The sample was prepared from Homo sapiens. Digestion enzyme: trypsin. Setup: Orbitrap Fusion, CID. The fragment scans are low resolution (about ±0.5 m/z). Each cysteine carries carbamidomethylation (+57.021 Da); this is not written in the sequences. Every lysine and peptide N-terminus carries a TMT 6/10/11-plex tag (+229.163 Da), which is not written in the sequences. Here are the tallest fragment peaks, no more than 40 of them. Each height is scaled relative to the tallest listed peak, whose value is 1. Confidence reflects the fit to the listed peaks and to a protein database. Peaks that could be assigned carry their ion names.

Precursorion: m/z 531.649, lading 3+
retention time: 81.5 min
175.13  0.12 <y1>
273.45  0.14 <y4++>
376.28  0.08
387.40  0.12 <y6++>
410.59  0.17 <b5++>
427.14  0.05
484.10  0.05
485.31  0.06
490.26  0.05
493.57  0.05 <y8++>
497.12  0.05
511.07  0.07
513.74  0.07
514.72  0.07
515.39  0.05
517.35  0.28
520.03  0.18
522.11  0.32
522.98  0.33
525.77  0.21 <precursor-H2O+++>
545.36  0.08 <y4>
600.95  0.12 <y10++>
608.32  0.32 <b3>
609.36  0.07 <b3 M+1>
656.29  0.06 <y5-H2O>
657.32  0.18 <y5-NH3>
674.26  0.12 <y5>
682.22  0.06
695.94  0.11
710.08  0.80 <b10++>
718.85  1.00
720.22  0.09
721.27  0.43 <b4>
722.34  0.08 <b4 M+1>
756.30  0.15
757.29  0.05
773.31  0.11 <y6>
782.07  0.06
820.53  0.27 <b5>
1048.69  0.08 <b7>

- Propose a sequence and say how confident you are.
  YSQLVVETIRR [near certain]

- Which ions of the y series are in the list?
  y1, y4, y5, y6, y8 and y10.